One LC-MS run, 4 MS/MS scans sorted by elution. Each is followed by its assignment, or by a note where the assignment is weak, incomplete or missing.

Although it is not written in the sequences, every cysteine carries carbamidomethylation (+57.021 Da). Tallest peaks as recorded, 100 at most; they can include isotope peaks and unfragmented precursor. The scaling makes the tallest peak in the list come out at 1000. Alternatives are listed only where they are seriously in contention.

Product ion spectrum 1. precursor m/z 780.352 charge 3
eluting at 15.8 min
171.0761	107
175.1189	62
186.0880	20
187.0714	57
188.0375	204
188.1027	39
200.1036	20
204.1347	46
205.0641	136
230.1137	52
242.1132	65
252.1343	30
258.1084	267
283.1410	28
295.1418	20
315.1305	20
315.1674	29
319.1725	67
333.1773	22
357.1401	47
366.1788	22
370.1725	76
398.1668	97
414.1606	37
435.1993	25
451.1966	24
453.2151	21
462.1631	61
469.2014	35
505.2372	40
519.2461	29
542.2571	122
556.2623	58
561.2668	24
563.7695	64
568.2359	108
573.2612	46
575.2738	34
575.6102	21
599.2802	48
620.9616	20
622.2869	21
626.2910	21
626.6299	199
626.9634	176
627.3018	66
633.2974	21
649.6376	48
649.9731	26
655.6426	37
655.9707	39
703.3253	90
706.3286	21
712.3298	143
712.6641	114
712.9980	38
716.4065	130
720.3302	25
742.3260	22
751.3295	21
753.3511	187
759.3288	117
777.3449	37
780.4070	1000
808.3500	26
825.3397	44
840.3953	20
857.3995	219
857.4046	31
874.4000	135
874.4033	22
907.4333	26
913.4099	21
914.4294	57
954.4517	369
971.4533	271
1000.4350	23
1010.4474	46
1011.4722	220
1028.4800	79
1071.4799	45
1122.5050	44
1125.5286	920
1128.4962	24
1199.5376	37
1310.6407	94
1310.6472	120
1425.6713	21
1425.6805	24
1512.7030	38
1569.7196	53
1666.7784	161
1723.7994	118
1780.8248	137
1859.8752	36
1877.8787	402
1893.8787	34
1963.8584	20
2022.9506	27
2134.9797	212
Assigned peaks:
b2 187.0714
internal AGA 200.1036
y2 204.1347
internal PGS 242.1132
internal GPP 252.1343
internal GAQ[Deamidated] 258.1084
internal GAQ[Deamidated]G 315.1305
y3-18 315.1674
y3 333.1773
internal PGSAG 370.1725
y5 519.2461
b6 573.2612
y7 703.3253
y17^2+ 742.3260
b8 759.3288
y9 857.3995
b10 913.4099
y10 954.4517
b11 1000.4350
y11 1011.4722
b12 1071.4799
y12-18 1122.5050
b13 1128.4962
b14 1199.5376
y21-17 1877.8787
y24-18 2134.9797
Best match: GESGNKGEPGSAGAQ[Deamidated]GPPGPSGEEGK [low]; else GESGNKGEPGSAGAQGPPGPSGEEGK at M+1 [low]
Deamidation and a 13C precursor both add about 1 Da.
Protein match: Collagen alpha-2(I) chain (COL1A2, O46392)
Organism: Canis lupus
Precursor neutral mass: 2338.034 Da

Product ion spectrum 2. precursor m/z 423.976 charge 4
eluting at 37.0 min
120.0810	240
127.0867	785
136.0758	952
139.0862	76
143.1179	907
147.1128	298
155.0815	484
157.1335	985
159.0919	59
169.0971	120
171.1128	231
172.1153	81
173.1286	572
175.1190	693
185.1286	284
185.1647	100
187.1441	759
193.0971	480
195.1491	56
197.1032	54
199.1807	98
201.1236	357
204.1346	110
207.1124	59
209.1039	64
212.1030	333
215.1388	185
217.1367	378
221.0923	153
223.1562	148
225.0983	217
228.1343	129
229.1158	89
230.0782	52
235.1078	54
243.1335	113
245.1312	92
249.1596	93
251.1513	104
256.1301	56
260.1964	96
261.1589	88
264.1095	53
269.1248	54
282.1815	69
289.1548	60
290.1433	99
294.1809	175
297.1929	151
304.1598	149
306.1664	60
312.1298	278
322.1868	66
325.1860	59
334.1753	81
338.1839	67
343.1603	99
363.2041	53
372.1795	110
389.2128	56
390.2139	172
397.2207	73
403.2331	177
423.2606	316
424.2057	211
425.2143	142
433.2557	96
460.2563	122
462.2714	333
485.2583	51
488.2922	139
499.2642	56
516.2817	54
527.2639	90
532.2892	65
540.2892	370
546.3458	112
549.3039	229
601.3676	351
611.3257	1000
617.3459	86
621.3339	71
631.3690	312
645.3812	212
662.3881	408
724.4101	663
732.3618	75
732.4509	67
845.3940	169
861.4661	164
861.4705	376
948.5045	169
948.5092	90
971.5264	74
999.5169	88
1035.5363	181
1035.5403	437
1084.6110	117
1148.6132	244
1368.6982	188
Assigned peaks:
a2 127.0867
Imm-Y 136.0758
b2 155.0815
y1 175.1190
b3 212.1030
internal GLG 228.1343
a4 297.1929
y2 304.1598
y5^2+ 306.1664
internal SSH 312.1298
internal HIA 322.1868
b4 325.1860
internal LGY 334.1753
internal SHI 338.1839
y3 403.2331
internal LSSH 425.2143
b6-18 527.2639
y4 540.2892
y5 611.3257
y6 724.4101
y7 861.4705
y8 948.5045
y9 1035.5363
y10 1148.6132
y12 1368.6982
Best match: GPGLGYLSSHIAHVER [high]
Theoretical neutral mass: 1691.8744 Da
Protein match: Gelsolin (GSN, A0A8I3P0N3)
Organism: Canis lupus
Precursor neutral mass: 1691.875 Da
Cleavage: one end was not made by the enzyme

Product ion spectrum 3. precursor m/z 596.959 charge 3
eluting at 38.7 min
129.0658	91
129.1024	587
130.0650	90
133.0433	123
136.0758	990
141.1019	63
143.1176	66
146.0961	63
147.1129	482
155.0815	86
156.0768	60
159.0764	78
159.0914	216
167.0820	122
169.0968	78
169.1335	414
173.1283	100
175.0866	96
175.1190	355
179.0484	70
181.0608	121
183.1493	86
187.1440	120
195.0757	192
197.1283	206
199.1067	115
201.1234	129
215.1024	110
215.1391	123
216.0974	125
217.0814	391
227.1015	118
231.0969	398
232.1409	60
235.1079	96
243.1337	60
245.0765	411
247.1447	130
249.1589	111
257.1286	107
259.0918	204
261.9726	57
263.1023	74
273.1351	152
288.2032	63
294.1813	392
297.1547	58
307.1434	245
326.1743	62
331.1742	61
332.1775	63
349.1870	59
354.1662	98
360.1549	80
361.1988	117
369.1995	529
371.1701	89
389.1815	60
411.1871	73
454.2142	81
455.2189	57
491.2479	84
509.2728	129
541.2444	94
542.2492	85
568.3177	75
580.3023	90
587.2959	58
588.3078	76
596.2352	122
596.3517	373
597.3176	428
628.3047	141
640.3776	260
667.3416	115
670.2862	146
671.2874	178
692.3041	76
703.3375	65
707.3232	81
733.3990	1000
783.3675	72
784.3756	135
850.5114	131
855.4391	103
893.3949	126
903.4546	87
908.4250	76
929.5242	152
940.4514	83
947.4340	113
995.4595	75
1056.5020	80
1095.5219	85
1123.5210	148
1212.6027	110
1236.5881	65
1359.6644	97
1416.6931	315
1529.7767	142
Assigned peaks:
y1-18 129.1024
Imm-Y 136.0758
y1 147.1129
a2 231.0969
b2 259.0918
y2 294.1813
b3-18 354.1662
internal GFR 361.1988
b4-18 411.1871
y4 509.2728
y6 667.3416
b8-18 940.4514
y9 1056.5020
y10 1212.6027
y11 1359.6644
y12 1416.6931
y13 1529.7767
Best match: EELGFRPEYSASQFK at M+1 [high]
Theoretical neutral mass: 1786.8526 Da
Precursor neutral mass: 1787.855 Da (M+1 peak)

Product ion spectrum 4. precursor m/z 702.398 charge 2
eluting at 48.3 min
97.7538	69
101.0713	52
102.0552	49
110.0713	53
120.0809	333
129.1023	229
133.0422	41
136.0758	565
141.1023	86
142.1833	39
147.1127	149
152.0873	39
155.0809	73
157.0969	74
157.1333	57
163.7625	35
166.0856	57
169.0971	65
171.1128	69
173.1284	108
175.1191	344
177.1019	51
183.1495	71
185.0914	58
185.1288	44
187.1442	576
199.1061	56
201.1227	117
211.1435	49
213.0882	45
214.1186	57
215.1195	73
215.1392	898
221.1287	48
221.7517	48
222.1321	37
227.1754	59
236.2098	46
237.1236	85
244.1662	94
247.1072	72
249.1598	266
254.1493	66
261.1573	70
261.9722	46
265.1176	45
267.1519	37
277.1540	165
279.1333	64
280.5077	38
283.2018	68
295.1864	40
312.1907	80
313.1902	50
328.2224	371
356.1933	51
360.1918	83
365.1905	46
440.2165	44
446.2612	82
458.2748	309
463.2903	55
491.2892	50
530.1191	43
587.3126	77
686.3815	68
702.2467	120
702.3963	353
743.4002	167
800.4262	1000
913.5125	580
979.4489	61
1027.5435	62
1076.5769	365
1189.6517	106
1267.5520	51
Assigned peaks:
Imm-E 102.0552
internal GV-28 129.1023
Imm-Y 136.0758
internal GV 157.0969
internal LG 171.1128
y1 175.1191
internal PS 185.0914
a2 187.1442
internal GGV 214.1186
b2 215.1392
internal LL 227.1754
internal LY-28 249.1598
internal LY 277.1540
b3 328.2224
y4 458.2748
a4 463.2903
b4 491.2892
y5 587.3126
y6 686.3815
precursor^2+ 702.3963
y7 743.4002
y8 800.4262
y9 913.5125
y10 1076.5769
y11 1189.6517
Best match: TLLYLGGVEPSVR [high]
Theoretical neutral mass: 1402.7820 Da
Precursor neutral mass: 1402.781 Da
Cleavage: one end was not made by the enzyme

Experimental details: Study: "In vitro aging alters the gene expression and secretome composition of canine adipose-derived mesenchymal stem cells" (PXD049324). The sample derives from Canis lupus familiaris. Experimental condition: strain: adipose-derived mesenchymal stem cells; material: secretome (conditioned culture medium); health: healthy donor; medium: serum-free DMEM low glucose, 48 h; extract: TCA/deoxycholate protein precipitation, trypsin digest. The proteins had been digested by trypsin. Which instrument? Q Exactive Plus.